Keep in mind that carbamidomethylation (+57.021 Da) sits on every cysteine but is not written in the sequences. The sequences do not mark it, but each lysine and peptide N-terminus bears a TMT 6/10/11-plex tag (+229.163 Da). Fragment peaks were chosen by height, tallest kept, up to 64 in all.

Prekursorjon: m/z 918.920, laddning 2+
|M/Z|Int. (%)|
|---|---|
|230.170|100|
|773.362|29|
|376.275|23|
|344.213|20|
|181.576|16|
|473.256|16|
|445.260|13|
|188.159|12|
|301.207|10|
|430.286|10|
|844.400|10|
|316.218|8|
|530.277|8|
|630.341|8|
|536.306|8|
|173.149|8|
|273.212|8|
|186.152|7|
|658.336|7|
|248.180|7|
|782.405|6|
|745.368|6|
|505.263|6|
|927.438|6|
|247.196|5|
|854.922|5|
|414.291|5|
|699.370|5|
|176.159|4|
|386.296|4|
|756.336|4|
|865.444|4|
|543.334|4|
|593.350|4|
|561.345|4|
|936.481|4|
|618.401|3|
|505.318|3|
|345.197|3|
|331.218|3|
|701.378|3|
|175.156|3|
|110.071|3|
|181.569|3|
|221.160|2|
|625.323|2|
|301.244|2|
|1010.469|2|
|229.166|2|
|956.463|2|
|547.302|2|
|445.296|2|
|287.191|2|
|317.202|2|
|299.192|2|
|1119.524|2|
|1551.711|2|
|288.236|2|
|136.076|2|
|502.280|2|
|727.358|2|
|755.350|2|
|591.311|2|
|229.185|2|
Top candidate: NEGQDAM[+15.9949]M[+15.9949]YCK
Confidence: almost certain, 99%
Close rivals: n/a
Molecular formula: C69[13C]8H123N17[15N]2O26S3
Explained intensity: 60%
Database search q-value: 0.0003
Assignments:
y1 376.275
y2 536.306
y3 699.370
b1 344.213
b2 473.256
b3 530.277
b4 658.336
b5 773.362
b6 844.400
y4-CH4SO 782.405
b5-H2O 755.350
b5-NH3 756.336
b7-CH4SO 927.438
a1 316.218
a2 445.260
a3 502.280
a4 630.341
a5 745.368
immonium Y 136.076
intact tag 230.170

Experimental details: Species: Mus musculus. The sample: strain: C57BL/6J background; material: hippocampus; time: postnatal day 20; extract: total proteome (phospho-enrichment flow-through), high-pH reversed-phase fraction; tmt mix: 5 control and 5 Ndr1/2 double knockout hippocampi; fraction: high-pH fraction 4. Enzyme used for proteolysis: trypsin. Mass spectrometer Orbitrap Eclipse, fragmentation HCD.